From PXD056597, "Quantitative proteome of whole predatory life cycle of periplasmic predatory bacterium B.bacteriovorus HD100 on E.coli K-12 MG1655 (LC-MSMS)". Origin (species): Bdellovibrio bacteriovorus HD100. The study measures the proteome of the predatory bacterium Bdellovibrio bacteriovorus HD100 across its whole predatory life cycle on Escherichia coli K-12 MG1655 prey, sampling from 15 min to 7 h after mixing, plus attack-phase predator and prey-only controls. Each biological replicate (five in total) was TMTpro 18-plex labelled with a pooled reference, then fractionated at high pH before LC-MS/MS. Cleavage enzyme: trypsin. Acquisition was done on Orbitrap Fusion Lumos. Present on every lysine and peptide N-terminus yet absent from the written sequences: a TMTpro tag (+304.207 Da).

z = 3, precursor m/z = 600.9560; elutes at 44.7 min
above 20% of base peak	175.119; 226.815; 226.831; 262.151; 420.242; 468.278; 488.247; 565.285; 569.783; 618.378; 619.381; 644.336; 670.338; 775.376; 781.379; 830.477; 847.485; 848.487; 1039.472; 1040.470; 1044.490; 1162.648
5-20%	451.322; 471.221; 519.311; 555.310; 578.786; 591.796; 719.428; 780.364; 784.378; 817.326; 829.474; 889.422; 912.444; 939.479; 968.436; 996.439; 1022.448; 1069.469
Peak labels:
175.119: y1 +R
488.247: y4 +PTD
644.336: y6 +GV
775.376: y7 +M
889.422: y8 +N
468.278: b1 +Y
555.310: b2 +S
670.338: b3 +D
784.378: b4 +N
912.444: b5 +Q
471.221: y4-NH3
Best match: YSDNQNMGVPTDR (99%)
Molecular formula: C68[13C]7H118N20[15N]2O27S; Precursor mass error: +1.6 ppm; Intensity explained: 32%; Bonds covered: 9 of 12; Protein's organism: Bdellovibrio bacteriovorus; Measured neutral mass: 1799.846 Da; Order not shown by the fragments: G8-V9, P10-D12